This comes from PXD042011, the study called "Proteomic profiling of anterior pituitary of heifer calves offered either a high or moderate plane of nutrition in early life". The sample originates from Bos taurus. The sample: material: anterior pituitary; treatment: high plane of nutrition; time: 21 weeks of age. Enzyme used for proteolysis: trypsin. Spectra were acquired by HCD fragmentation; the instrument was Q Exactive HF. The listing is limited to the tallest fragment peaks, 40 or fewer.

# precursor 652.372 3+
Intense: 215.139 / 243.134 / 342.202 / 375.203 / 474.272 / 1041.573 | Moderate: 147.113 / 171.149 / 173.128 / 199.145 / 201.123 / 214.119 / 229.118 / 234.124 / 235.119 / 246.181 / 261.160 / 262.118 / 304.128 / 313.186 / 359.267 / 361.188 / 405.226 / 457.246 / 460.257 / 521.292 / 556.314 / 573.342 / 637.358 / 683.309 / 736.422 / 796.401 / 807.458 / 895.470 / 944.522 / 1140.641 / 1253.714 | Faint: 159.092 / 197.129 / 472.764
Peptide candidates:
#1 IEVVNFLVPHAVYDIVK, 99%
Calculated mass: 1954.0928 Da
Source protein: Erlin-2 (ERLIN2, Q1RMU4)
Species: Bos taurus
Observed mass: 1954.094 Da
Fragment ions:
* 147.113 = y1
* 246.181 = y2
* 359.267 = y3
* 637.358 = y5
* 736.422 = y6
* 807.458 = y7
* 944.522 = y8
* 472.764 = y8^2
* 1041.573 = y9
* 521.292 = y9^2
* 1140.641 = y10
* 1253.714 = y11
* 243.134 = b2
* 342.202 = b3
* 215.139 = a2
* 171.149 = int(VV-28)
* 197.129 = int(VP)
* 199.145 = int(VV)
* 201.123 = int(EV-28)
* 214.119 = int(VN)
* 229.118 = int(EV)
* 234.124 = int(NF-28)
* 235.119 = int(PH)
* 261.160 = int(FL)
* 262.118 = int(NF)
* 313.186 = int(VVN)
* 361.188 = int(VNF)
* 375.203 = int(NFL)
* 405.226 = int(VPHA)
* 460.257 = int(VVNF)
* 474.272 = int(VNFL)